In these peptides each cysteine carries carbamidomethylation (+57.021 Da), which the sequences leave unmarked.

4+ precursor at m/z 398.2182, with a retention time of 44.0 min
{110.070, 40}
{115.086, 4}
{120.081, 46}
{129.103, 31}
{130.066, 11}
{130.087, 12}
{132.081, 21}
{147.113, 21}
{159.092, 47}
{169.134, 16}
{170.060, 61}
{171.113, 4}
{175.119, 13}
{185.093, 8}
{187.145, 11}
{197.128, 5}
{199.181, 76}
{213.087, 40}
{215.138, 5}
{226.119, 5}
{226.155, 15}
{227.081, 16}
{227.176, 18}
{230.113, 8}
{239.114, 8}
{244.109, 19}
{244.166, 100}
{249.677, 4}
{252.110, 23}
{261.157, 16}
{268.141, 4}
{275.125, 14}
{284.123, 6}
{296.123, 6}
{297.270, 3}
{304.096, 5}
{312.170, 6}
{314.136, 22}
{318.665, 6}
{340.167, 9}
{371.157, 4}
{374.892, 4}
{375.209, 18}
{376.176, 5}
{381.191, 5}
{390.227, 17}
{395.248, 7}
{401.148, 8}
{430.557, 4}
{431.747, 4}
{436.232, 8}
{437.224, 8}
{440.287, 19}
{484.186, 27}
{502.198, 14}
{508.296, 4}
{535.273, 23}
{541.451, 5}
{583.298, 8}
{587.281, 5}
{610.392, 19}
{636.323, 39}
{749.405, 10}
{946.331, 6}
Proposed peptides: {"TPDMGILIITHHNK": 0.99}
Chemical formula: C70H116N20O20S; Calculated mass: 1588.8395 Da; Share of listed intensity explained: 30%; Cleavages seen: 8 of 13
Fragment ions: y1 147.113, y2 261.157, y4 535.273, y4^2 268.141, y5 636.323, y5^2 318.665, y6 749.405, y6^2 375.209, y7^2 431.747, b3 314.136, b5 502.198, y1-H2O 129.103, y1-NH3 130.087, y3-NH3 381.191, b3-H2O 296.123, b5-H2O 484.186, a2 171.113, DMG internal 304.096, THH internal 376.176, PDMG internal 401.148, imm. H 110.070

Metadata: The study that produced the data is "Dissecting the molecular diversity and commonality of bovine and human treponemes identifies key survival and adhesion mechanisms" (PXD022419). Sample conditions: organism: Treponema pedis; material: cell pellet. The proteins underwent trypsin digestion. Measured on Q Exactive.